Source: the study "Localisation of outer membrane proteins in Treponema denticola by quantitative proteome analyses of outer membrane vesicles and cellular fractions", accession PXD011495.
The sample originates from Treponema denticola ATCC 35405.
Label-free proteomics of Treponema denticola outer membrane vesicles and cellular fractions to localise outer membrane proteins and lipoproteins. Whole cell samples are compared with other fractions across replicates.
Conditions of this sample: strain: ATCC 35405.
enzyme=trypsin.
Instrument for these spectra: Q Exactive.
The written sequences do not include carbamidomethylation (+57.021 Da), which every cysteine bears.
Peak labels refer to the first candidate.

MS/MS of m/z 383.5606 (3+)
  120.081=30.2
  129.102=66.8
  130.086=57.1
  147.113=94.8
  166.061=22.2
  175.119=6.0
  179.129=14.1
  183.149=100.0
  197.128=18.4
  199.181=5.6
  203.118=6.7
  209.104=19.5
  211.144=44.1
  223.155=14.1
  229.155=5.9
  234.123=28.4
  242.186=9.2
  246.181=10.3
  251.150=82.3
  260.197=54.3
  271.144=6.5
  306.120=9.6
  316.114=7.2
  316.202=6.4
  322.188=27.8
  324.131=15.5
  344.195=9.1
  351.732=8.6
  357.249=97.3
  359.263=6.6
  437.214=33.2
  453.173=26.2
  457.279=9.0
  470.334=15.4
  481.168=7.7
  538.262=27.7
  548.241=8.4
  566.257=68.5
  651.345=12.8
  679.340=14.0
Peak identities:
147.113 y(1) +K
260.197 y(2) +L
357.249 y(3) +P
179.129 y(3)++
470.334 y(4) +I
251.150 b(2) +LH
322.188 b(3) +A
437.214 b(4) +D
566.257 b(5) +E
679.340 b(6) +I
129.102 y(1)-H2O
130.086 y(1)-NH3
242.186 y(2)-H2O
548.241 b(5)-H2O
223.155 a(2)
538.262 a(5)
651.345 a(6)
183.149 int(IP-CO)
209.104 int(HA)
211.144 int(IP)
316.114 int(ADE)
324.131 int(HAD)
453.173 int(HADE)
Best hit: LHADEIIPLK (firm)
Modifications: none | Elemental formula: C53H89N13O15 | Monoisotopic mass: 1147.6601 Da | Mass error: -0.1 ppm | Share of listed intensity explained: 82% | Backbone bonds with an ion: 8 of 9 | Source protein: Imidazolonepropionase (hutI, Q73RN8) | Residues: 239-248 | Measured neutral mass: 1147.660 Da | Order not shown by the fragments: L1-H2